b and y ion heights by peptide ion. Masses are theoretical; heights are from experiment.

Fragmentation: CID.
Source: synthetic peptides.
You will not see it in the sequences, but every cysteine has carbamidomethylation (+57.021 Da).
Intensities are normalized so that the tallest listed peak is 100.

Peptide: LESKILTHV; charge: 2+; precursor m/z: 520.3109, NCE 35
235.142=1 [y4^2]
243.134=34 [b2]
255.145=16 [y2]
330.166=6 [b3]
356.193=23 [y3]
399.248=100 [y7^2]
458.261=6 [b4]
461.771=63 [b8^2]
463.769=15 [y8^2]
469.277=28 [y4]
571.345=13 [b5]
582.361=40 [y5]
684.429=16 [b6]
710.456=11 [y6]
785.477=17 [b7]
797.488=76 [y7]
922.536=4 [b8]
926.531=4 [y8]

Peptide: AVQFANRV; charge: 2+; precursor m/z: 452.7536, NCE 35
171.113=13 [b2]
274.187=4 [y2]
299.171=32 [b3]
367.701=100 [y6^2]
388.230=19 [y3]
394.214=62 [b7^2]
417.235=2 [y7^2]
446.240=5 [b4]
459.267=25 [y4]
517.277=12 [b5]
606.336=65 [y5]
631.320=2 [b6]
734.394=24 [y6]
787.421=8 [b7]

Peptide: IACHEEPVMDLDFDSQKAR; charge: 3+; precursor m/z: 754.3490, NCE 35
241.613=1 [b4^2]
246.156=4 [y2]
295.174=15 [y5^2]
306.134=2 [b5^2]
345.159=10 [b3]
352.688=4 [y6^2]
370.655=3 [b6^2]
374.251=8 [y3]
419.182=8 [b7^2]
426.222=42 [y7^2]
468.716=7 [b8^2]
482.218=13 [b4]
483.736=5 [y8^2]
502.310=18 [y4]
534.236=7 [b9^2]
540.278=42 [y9^2]
589.342=42 [y5]
591.750=22 [b10^2]
597.791=9 [y10^2]
611.261=19 [b5]
648.292=7 [b11^2]
663.311=18 [y11^2]
704.369=42 [y6]
705.805=25 [b12^2]
712.846=9 [y12^2]
740.303=43 [b6]
761.372=18 [y13^2]
779.339=10 [b13^2]
825.893=31 [y14^2]
836.853=3 [b14^2]
837.356=6 [b7]
851.437=38 [y7]
880.369=2 [b15^2]
890.415=55 [y15^2]
936.424=28 [b8]
944.398=4 [b16^2]
958.944=100 [y16^2]
966.464=63 [y8]
1008.445=8 [b17^2]
1038.959=15 [y17^2]
1043.964=15 [b18^2]
1067.465=17 [b9]
1074.478=4 [y18^2]
1079.548=14 [y9]
1182.492=21 [b10]
1194.575=14 [y10]
1295.576=4 [b11]
1325.615=8 [y11]
1410.603=11 [b12]
1521.737=2 [y13]
1557.671=1 [b13]
1672.698=5 [b14]

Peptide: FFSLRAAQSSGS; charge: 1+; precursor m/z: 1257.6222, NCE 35
382.176=3 [b3]
495.260=1 [b4]
607.268=2 [y7]
651.361=30 [b5]
722.398=11 [b6]
763.369=8 [y8]
793.436=14 [b7]
876.453=18 [y9]
921.494=15 [b8]
963.485=23 [y10]
1008.526=8 [b9]
1095.558=8 [b10]
1110.554=6 [y11]
1152.580=100 [b11]

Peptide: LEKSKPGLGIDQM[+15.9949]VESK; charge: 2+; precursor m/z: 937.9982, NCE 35
371.229=8 [b3]
458.261=18 [b4]
586.356=24 [b5]
645.324=3 [y12^2]
737.350=24 [y6]
752.887=16 [y14^2]
816.935=34 [y15^2]
821.429=11 [b15^2]
852.377=8 [y7]
853.514=18 [b8]
864.945=11 [b16^2]
910.536=5 [b9]
1022.482=16 [y9]
1023.620=11 [b10]
1135.566=3 [y10]
1138.647=50 [b11]
1192.588=5 [y11]
1266.705=3 [b12]
1289.641=100 [y12]
1417.736=5 [y13]
1504.768=8 [y14]
1512.809=3 [b14]
1641.852=5 [b15]

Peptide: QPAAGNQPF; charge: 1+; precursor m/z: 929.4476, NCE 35
263.139=3 [y2]
391.198=5 [y3]
425.214=13 [b5]
505.241=5 [y4]
539.257=10 [b6]
562.262=5 [y5]
633.299=100 [y6]
667.316=41 [b7]
704.336=23 [y7]
801.389=5 [y8]

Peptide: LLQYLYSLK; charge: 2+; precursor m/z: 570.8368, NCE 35
227.175=22 [b2]
260.197=2 [y2]
347.229=20 [y3]
355.234=17 [b3]
457.753=45 [y7^2]
510.292=27 [y4]
514.295=7 [y8^2]
518.297=7 [b4]
623.376=15 [y5]
631.381=14 [b5]
786.440=66 [y6]
794.445=14 [b6]
881.477=2 [b7]
914.498=100 [y7]
994.561=2 [b8]
1027.582=5 [y8]

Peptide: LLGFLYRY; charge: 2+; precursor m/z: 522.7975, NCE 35
182.081=4 [y1]
227.175=23 [b2]
284.197=5 [b3]
338.182=6 [y2]
409.713=11 [y6^2]
431.265=19 [b4]
432.261=26 [b7^2]
466.255=64 [y7^2]
501.246=48 [y3]
544.349=11 [b5]
614.330=31 [y4]
707.413=4 [b6]
761.398=8 [y5]
818.420=100 [y6]
863.514=10 [b7]
931.504=9 [y7]

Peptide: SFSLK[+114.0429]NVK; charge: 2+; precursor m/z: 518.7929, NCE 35
235.108=20 [b2]
246.181=3 [y2]
322.140=10 [b3]
358.227=2 [y5^2]
360.224=18 [y3]
401.743=43 [y6^2]
435.224=2 [b4]
475.277=11 [y7^2]
602.362=28 [y4]
677.362=10 [b5]
715.446=18 [y5]
791.405=6 [b6]
802.478=100 [y6]
890.473=13 [b7]

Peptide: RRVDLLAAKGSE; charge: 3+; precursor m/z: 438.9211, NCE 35
148.060=4 [y1]
157.108=3 [b2^2]
235.092=5 [y2]
264.156=100 [b4^2]
292.114=2 [y3]
320.698=6 [b5^2]
377.240=9 [b6^2]
394.729=2 [y8^2]
412.278=14 [b3]
420.209=6 [y4]
448.277=21 [b8^2]
491.246=5 [y5]
512.325=25 [b9^2]
527.305=3 [b4]
540.835=5 [b10^2]
562.283=9 [y6]
584.352=2 [b11^2]
675.367=3 [y7]
788.451=16 [y8]

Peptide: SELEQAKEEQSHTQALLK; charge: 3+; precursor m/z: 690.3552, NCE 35
217.082=10 [b2]
260.197=7 [y2]
286.692=3 [y5^2]
330.166=5 [b3]
337.216=2 [y6^2]
373.281=2 [y3]
405.745=4 [y7^2]
444.318=6 [y4]
449.261=3 [y8^2]
458.225=3 [b8^2]
459.209=7 [b4]
513.291=5 [y9^2]
572.377=6 [y5]
577.812=12 [y10^2]
587.267=5 [b5]
630.291=3 [b11^2]
642.333=6 [y11^2]
658.304=100 [b6]
673.424=43 [y6]
698.821=3 [b12^2]
706.381=10 [y12^2]
741.899=23 [y13^2]
749.344=5 [b13^2]
786.399=4 [b7]
805.928=19 [y14^2]
810.483=10 [y7]
813.374=12 [b14^2]
848.892=15 [b15^2]
870.450=33 [y15^2]
897.515=20 [y8]
905.434=25 [b16^2]
915.442=13 [b8]
926.992=41 [y16^2]
961.976=25 [b17^2]
991.513=3 [y17^2]
1025.574=3 [y9]
1044.484=7 [b9]
1154.616=6 [y10]
1172.543=3 [b10]
1259.575=1 [b11]
1283.659=3 [y11]

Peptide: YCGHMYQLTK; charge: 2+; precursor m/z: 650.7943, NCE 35
248.160=13 [y2]
324.101=18 [b2]
325.115=4 [b5^2]
326.687=3 [y5^2]
361.245=14 [y3]
381.123=3 [b3]
392.207=3 [y6^2]
406.646=5 [b6^2]
460.737=14 [y7^2]
470.676=5 [b7^2]
489.303=35 [y4]
518.182=21 [b4]
527.218=2 [b8^2]
569.263=60 [y9^2]
577.742=4 [b9^2]
783.407=47 [y6]
812.285=18 [b6]
920.466=21 [y7]
940.344=16 [b7]
977.487=100 [y8]
1053.428=28 [b8]
1137.518=9 [y9]
1154.476=21 [b9]

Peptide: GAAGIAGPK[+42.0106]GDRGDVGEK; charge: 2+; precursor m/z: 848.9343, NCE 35
257.124=2 [b4]
276.155=1 [y2]
333.177=11 [y3]
370.208=6 [b5]
383.216=3 [b9^2]
432.245=61 [y4]
441.246=7 [b6]
469.241=1 [b11^2]
498.267=8 [b7]
547.272=3 [y5]
600.304=8 [y11^2]
604.294=5 [y6]
628.815=19 [y12^2]
633.315=5 [b14^2]
664.334=38 [y13^2]
682.849=3 [b15^2]
720.876=15 [y14^2]
749.386=26 [y15^2]
760.395=47 [y7]
765.425=8 [b9]
775.882=7 [b17^2]
784.905=44 [y16^2]
820.424=5 [y17^2]
822.447=2 [b10]
875.422=3 [y8]
932.443=20 [y9]
937.474=19 [b11]
1093.575=5 [b12]
1102.549=3 [y10]
1150.596=2 [b13]
1199.601=33 [y11]
1256.623=64 [y12]
1265.623=100 [b14]
1327.660=42 [y13]
1364.692=20 [b15]
1421.713=6 [b16]
1440.744=2 [y14]
1497.766=2 [y15]
1550.756=8 [b17]
1568.803=2 [y16]

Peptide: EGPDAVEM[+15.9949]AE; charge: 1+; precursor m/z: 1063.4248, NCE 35
366.133=5 [y3]
399.151=2 [b4]
470.188=4 [b5]
495.176=18 [y4]
569.257=28 [b6]
594.244=16 [y5]
665.281=16 [y6]
698.299=21 [b7]
780.308=2 [y7]
845.335=40 [b8]
877.361=46 [y8]
916.372=100 [b9]
934.382=5 [y9]